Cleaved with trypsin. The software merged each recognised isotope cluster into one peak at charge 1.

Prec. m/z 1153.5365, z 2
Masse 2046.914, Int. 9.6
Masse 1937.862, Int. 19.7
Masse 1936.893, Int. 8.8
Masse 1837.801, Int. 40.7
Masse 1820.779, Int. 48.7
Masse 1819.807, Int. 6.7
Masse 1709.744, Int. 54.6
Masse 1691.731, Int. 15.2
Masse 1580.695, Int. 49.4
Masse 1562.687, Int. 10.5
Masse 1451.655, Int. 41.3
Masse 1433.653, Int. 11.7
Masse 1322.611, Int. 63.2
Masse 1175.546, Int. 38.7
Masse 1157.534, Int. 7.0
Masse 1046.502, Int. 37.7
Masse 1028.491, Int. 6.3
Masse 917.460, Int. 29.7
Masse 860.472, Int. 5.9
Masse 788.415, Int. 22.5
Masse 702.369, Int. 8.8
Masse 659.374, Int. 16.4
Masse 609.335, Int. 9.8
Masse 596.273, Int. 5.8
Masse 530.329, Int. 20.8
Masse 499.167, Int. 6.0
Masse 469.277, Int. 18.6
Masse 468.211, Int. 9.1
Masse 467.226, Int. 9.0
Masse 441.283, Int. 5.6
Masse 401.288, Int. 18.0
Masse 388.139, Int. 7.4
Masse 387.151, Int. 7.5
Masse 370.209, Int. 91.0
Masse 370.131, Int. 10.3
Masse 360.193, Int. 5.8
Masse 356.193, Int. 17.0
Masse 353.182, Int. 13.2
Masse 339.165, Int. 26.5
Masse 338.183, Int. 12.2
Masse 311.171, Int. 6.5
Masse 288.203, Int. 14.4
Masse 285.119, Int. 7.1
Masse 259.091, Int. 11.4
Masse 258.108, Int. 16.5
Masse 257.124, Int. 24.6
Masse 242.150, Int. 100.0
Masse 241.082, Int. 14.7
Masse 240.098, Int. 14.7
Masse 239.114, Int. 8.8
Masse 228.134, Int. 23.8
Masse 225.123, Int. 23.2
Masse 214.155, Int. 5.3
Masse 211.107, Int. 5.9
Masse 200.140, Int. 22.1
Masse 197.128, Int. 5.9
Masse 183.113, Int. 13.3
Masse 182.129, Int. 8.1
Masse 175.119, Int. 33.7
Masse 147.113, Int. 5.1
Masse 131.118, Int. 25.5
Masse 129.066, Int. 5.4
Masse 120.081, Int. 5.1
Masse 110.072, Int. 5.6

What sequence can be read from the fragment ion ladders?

The precursor at m/z 1153.5365, charge 2+, has a neutral mass of 2305.058 Da.

y series | from C-terminus | start H2O + H+ (19.018):
y1 175.119: +156.101 = R
y2 288.203: +113.084 = L/I
y3 401.288: +113.085 = L/I
y4 530.329: +129.041 = E
y5 659.374: +129.045 = E
y6 788.415: +129.041 = E
y7 917.460: +129.045 = E
y8 1046.502: +129.042 = E
y9 1175.546: +129.044 = E
y10 1322.611: +147.065 = F
y11 1451.655: +129.044 = E
y12 1580.695: +129.040 = E
y13 1709.744: +129.049 = E
y14 1837.801: +128.057 = Q
Delta (MH+ - last y): 468.26 = an unresolved gap

b series, read from the N-terminus, beginning at a proton (1.007):
b2 242.150: +241.143 = a gap that may be L/I + Q (this step gives no order)
b3 370.209: +128.059 = Q
b4 469.277: +99.068 = V

Result: [241.143]QVQEEEFEEEEEELLR, incomplete where a mass is shown. Leu and Ile weigh the same, so both are written L.

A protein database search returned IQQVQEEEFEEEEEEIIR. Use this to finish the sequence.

Gap 241.143 -> IQ (241.143)
The peptide's calculated mass is 2305.060 Da.

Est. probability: 0.99
Ions assigned:
120.081: Imm-F
175.119: y1
200.140: internal-QV-28
214.155: a2
225.123: b2-17
228.134: internal-QV
240.098: internal-QE-18
241.082: internal-EE-18
242.150: b2
257.124: internal-QQ
258.108: internal-QE
259.091: internal-EE
288.203: y2
353.182: b3-17
356.193: internal-QQV
370.209: b3
387.151: internal-QEE
401.288: y3
441.283: a4
469.277: b4
530.329: y4
659.374: y5
788.415: y6
917.460: y7
1028.491: y8-18
1046.502: y8
1157.534: y9-18
1175.546: y9
1322.611: y10
1433.653: y11-18
1451.655: y11
1562.687: y12-18
1580.695: y12
1691.731: y13-18
1709.744: y13
1820.779: y14-17
1837.801: y14
2046.914: y16-18